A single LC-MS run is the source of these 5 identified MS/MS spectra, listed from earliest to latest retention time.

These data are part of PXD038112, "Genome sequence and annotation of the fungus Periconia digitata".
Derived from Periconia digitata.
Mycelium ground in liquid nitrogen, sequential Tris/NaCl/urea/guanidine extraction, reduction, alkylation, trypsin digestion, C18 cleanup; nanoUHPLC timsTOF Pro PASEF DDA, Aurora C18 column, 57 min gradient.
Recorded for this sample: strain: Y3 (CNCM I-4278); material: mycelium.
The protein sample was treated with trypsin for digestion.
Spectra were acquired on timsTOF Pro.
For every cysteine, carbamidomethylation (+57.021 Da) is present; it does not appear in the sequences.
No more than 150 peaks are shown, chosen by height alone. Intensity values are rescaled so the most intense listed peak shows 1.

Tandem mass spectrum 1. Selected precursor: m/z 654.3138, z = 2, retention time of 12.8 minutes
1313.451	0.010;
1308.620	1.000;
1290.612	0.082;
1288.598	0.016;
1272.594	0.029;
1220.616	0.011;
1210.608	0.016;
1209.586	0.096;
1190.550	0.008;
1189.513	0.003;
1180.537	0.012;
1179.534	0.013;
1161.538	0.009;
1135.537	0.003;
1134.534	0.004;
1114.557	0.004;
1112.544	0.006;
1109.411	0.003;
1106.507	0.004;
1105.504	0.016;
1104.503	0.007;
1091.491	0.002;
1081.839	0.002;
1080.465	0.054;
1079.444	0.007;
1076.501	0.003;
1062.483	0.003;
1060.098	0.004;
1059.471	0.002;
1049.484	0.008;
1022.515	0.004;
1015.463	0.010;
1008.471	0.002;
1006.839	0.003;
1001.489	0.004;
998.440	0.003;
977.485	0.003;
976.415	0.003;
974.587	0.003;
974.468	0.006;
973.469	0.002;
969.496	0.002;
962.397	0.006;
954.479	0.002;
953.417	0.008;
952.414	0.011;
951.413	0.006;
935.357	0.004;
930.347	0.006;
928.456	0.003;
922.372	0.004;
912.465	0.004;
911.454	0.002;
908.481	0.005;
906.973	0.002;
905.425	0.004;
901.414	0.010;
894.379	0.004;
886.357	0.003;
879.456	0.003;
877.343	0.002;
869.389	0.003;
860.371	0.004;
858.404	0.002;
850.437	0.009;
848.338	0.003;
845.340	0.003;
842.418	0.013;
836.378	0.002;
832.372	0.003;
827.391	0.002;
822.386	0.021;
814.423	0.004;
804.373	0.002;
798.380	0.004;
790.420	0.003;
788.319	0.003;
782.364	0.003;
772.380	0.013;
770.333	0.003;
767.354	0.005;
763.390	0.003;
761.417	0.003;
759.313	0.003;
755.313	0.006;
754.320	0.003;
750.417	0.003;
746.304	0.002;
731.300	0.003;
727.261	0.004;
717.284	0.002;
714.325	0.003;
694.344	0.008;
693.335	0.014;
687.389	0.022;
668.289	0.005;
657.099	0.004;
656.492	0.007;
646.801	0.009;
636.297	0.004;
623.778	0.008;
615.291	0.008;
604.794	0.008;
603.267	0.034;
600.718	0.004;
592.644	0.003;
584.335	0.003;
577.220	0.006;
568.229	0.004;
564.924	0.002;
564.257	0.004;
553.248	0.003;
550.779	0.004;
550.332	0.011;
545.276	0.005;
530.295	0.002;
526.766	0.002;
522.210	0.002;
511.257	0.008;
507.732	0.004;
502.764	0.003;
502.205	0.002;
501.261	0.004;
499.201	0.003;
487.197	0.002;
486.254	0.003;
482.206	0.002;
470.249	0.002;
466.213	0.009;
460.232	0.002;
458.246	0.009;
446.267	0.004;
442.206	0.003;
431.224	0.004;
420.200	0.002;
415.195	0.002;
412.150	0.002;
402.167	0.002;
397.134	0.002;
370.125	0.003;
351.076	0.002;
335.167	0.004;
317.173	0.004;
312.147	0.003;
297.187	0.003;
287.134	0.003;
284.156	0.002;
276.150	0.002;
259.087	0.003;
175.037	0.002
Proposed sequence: KVEEEGGIMMGK (confidence 0.90)
Mods: none; Calculated mass: 1306.6261 Da; Intensity explained: 10%; Neutral mass: 1306.613 Da
Fragment annotation: y3 at 335.167 | y4 at 466.213 | b4 at 486.254 | b5 at 615.291 | y7 at 693.335 | y7 isotope at 694.344 | y8-H2O at 804.373 | a8 at 814.423 | y8 at 822.386 | b8 at 842.418 | y9 at 951.413 | b9 at 973.469 | a10 at 1076.501 | y10 at 1080.465 | b10 at 1104.503 | b11 at 1161.538 | y11 at 1179.534 | y11 isotope at 1180.537

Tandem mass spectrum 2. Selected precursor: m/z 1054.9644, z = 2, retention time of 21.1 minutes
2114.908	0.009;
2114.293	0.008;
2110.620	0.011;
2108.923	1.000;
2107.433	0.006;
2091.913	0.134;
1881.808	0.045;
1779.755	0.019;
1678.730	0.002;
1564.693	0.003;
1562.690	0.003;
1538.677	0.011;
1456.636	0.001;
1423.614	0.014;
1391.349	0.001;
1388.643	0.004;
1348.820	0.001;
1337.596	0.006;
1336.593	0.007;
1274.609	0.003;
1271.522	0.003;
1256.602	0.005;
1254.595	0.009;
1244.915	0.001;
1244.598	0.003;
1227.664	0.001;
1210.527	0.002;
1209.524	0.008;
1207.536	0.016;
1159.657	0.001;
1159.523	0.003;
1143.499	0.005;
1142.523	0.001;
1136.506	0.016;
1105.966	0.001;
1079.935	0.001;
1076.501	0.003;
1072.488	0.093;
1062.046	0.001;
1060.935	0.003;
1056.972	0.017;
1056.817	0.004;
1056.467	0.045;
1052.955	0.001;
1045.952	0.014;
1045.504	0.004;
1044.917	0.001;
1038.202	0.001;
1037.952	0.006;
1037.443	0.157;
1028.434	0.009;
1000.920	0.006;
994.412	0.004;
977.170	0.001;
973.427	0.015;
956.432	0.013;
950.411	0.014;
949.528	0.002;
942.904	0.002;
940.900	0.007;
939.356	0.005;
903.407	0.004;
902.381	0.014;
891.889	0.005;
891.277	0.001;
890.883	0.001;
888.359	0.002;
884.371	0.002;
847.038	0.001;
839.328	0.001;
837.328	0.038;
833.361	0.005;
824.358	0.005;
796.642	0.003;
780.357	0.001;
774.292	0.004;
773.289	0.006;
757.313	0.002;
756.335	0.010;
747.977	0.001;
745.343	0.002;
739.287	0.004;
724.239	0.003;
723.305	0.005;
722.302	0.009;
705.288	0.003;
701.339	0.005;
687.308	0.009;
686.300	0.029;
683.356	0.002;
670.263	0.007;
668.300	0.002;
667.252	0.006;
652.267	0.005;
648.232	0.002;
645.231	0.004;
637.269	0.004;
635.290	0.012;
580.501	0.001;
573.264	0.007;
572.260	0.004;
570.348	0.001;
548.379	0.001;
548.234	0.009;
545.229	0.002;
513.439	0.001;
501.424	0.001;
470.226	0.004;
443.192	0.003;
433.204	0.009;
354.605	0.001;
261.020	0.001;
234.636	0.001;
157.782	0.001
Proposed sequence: DITNQNSEAVSLDSSDSNGR (confidence 0.90)
Mods: none; Calculated mass: 2107.9254 Da; Intensity explained: 75%; Neutral mass: 2107.914 Da
Fragment annotation: y4 at 433.204 | y5 at 548.234 | b5 at 572.260 | b6-H2O at 668.300 | b6 at 686.300 | b6 isotope at 687.308 | y7-NH3 at 705.288 | y7 at 722.302 | y7 isotope at 723.305 | y16-H2O++ at 824.358 | y16++ at 833.361 | y8 at 837.328 | b8-H2O at 884.371 | b8 at 902.381 | y18++ at 940.900 | y9 at 950.411 | b9 at 973.427 | y10 at 1037.443 | p-H2O++ at 1045.952 | b10 at 1072.488 | y11 at 1136.506 | b11 at 1159.523 | y12 at 1207.536 | b12-H2O at 1254.595 | y13 at 1336.593 | y13 isotope at 1337.596 | y14 at 1423.614 | b14-H2O at 1456.636 | y17 at 1779.755 | p at 2108.923

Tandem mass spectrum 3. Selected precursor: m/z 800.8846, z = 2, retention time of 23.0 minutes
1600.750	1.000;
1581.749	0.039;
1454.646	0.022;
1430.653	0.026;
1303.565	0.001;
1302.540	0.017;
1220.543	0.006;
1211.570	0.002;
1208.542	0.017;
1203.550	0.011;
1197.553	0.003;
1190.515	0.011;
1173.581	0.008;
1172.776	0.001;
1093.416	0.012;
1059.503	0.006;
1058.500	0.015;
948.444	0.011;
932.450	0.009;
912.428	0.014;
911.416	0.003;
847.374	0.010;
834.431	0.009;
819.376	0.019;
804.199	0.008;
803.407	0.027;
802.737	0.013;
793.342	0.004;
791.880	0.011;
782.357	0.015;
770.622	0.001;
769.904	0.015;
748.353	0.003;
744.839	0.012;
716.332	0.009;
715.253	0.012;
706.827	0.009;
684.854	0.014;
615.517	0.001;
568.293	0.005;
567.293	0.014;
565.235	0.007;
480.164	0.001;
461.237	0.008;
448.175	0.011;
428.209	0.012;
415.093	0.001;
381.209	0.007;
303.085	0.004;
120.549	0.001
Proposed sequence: IGKDEFEQSWYAK (confidence 0.90)
Mods: none; Calculated mass: 1599.7569 Da; Intensity explained: 78%; Neutral mass: 1599.755 Da
Fragment annotation: y3 at 381.209 | y4 at 567.293 | y4 isotope at 568.293 | y11-H2O++ at 706.827 | p-H2O++ at 791.880 | b7 at 819.376 | y7 at 911.416 | y8 at 1058.500 | y8 isotope at 1059.503 | b10-NH3 at 1203.550 | b10 at 1220.543 | y10 at 1302.540 | y11 at 1430.653 | b12 at 1454.646 | p at 1600.750

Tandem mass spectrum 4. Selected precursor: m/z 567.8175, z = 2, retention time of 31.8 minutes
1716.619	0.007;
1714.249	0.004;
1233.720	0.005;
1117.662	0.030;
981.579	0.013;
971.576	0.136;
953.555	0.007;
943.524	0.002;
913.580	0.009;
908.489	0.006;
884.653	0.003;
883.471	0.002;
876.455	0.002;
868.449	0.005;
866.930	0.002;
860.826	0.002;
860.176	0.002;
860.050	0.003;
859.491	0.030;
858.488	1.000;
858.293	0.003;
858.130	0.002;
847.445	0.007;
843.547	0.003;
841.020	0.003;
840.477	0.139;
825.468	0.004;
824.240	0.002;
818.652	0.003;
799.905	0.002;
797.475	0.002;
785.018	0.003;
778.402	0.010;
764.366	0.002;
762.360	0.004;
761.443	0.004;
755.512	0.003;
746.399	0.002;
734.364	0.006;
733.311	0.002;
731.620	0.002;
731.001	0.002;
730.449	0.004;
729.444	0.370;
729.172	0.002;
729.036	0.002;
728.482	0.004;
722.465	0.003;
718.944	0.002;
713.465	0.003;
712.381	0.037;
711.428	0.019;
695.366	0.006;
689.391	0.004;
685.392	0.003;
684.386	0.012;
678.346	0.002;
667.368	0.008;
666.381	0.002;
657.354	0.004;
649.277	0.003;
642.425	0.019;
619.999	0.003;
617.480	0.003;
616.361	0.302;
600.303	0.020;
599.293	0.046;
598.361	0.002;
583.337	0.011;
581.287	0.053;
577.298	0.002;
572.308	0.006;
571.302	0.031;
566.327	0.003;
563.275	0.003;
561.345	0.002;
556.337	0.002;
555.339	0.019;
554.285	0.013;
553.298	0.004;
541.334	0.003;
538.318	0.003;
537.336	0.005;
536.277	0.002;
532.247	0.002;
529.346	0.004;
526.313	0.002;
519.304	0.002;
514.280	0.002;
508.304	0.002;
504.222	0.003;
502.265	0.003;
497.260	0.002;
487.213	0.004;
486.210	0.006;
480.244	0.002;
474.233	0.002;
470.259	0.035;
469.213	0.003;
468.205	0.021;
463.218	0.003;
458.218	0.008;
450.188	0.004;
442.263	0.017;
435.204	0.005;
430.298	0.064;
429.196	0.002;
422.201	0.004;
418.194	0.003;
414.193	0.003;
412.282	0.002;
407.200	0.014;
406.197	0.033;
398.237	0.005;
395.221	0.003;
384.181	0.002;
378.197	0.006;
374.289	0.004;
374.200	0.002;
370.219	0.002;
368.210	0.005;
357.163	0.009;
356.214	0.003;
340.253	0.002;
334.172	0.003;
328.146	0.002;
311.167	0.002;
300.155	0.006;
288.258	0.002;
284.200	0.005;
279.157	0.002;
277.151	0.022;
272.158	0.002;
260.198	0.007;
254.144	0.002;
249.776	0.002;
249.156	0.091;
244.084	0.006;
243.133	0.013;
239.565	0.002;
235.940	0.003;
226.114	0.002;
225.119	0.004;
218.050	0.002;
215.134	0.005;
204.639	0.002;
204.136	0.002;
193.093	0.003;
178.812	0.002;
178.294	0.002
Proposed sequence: YIELGEGLIK (confidence 0.99)
Mods: none; Calculated mass: 1133.6332 Da; Intensity explained: 75%; Neutral mass: 1133.620 Da
Fragment annotation: internal IE at 243.133 | a2 at 249.156 | y2 at 260.198 | b2 at 277.151 | internal ELG at 300.155 | y7-H2O++ at 356.214 | a3 at 378.197 | b3 at 406.197 | b3 isotope at 407.200 | internal ELGE at 429.196 | y4 at 430.298 | y5-H2O at 541.334 | y6-H2O at 598.361 | y6 at 616.361 | y7-H2O at 711.428 | y7 at 729.444 | y7 isotope at 730.449 | a7 at 734.364 | b7 at 762.360 | y8-H2O at 840.477 | y8 at 858.488 | y8 isotope at 859.491 | y9-H2O at 953.555 | y9 at 971.576

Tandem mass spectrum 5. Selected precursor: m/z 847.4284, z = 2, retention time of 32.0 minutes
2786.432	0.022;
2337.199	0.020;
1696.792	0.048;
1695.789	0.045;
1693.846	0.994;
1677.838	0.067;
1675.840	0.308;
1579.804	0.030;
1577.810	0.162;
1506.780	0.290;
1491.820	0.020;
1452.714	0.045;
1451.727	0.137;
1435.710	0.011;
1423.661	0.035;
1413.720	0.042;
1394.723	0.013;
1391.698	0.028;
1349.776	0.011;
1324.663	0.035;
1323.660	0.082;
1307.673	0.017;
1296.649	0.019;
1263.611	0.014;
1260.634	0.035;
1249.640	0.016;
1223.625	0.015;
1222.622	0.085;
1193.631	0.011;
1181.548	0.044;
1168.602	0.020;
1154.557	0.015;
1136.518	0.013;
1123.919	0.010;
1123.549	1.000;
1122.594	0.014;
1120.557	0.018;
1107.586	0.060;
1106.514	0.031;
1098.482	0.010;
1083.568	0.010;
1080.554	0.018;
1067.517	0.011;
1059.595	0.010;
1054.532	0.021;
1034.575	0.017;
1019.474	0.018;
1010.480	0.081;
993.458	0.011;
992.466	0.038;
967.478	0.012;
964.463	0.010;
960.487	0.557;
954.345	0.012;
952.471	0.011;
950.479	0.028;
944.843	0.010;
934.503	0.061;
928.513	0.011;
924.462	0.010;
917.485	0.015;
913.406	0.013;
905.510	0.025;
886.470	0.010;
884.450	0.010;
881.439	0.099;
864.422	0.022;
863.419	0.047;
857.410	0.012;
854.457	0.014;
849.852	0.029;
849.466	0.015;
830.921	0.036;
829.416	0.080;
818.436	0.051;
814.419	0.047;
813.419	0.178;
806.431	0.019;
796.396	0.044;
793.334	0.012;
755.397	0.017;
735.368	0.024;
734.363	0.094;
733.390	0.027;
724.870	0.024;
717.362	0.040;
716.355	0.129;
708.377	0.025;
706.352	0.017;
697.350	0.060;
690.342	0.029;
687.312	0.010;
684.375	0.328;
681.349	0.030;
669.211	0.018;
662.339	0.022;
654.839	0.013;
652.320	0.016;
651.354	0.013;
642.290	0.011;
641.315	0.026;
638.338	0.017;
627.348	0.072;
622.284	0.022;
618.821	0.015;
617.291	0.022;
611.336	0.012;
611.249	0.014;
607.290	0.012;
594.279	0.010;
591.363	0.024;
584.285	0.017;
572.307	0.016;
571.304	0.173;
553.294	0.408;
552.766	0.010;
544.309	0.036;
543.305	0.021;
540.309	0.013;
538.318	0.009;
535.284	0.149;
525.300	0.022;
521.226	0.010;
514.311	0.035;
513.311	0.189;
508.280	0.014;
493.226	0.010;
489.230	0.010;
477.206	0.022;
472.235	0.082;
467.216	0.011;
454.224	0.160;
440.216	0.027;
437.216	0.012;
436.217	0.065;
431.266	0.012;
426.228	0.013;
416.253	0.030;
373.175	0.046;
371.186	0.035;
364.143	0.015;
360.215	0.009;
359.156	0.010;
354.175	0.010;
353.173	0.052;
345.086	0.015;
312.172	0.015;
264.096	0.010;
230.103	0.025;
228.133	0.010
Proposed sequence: ELQTVYFEGNPLQR (confidence 0.99)
Mods: none; Calculated mass: 1692.8471 Da; Intensity explained: 63%; Neutral mass: 1692.842 Da
Fragment annotation: b3 at 371.186 | y3 at 416.253 | b4-H2O at 454.224 | b4 at 472.235 | y4 at 513.311 | y4 isotope at 514.311 | b5-H2O at 553.294 | b5 at 571.304 | b5 isotope at 572.307 | y5 at 627.348 | y11++ at 662.339 | y6 at 684.375 | b6-H2O at 716.355 | b6-H2O isotope at 717.362 | b6 at 734.363 | b6 isotope at 735.368 | y7-NH3 at 796.396 | y7 at 813.419 | y7 isotope at 814.419 | b7-H2O at 863.419 | b7-H2O isotope at 864.422 | b7 at 881.439 | y8 at 960.487 | b8-H2O at 992.466 | b8 at 1010.480 | b9 at 1067.517 | y9-NH3 at 1106.514 | y9 at 1123.549 | b10 at 1181.548 | y10 at 1222.622 | y10 isotope at 1223.625 | y11 at 1323.660 | y11 isotope at 1324.663 | b12 at 1391.698 | y12 at 1451.727 | p at 1693.846